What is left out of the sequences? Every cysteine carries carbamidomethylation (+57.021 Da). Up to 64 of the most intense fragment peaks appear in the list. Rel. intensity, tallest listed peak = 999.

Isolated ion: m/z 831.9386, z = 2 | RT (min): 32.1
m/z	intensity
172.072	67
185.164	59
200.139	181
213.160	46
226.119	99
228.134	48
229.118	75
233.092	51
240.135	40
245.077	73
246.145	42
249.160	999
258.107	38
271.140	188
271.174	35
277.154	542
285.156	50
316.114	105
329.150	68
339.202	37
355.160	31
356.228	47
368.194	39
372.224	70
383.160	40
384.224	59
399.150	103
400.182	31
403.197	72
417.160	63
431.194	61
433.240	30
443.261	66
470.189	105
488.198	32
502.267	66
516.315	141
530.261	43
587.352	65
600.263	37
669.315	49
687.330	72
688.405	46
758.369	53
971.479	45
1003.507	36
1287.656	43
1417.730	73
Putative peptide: YLVGNIDEATAKAANL
Certainty: near certain, 99%
Modified residues: none | Elemental formula: C73H119N19O25 | Theoretical neutral mass: 1661.8625 Da | Error: +0.1 ppm | Bond coverage: 7 of 15 | Measured neutral mass: 1661.863 Da | Order not fixed by the main ion series: Y1-L2, G4-I6, D7-A9, K12-A14, N15-L16
Peak identities:
- 246.145: y2+
- 516.315: y5+
- 587.352: y6+
- 688.405: y7+
- 1003.507: y10+
- 1287.656: y13+
- 277.154: b2+
- 1417.730: b14+
- 228.134: y2-H2O+
- 229.118: y2-NH3+
- 530.261: b5-NH3+
- 758.369: b7-NH3+
- 249.160: a2+
- 172.072: internal-GN
- 185.164: internal-LV-CO
- 200.139: internal-AK
- 213.160: internal-LV
- 245.077: internal-DE
- 271.140: internal-VGN
- 271.174: internal-AKA
- 285.156: internal-GNI
- 316.114: internal-DEA
- 372.224: internal-ATAK
- 384.224: internal-LVGN
- 400.182: internal-GNID
- 417.160: internal-DEAT

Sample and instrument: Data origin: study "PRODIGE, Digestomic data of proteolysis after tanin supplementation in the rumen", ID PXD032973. Derived from Medicago x varia. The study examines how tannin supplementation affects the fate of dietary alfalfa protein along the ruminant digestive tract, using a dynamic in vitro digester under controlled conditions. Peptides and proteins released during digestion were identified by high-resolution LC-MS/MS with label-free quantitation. The samples were not digested with a protease.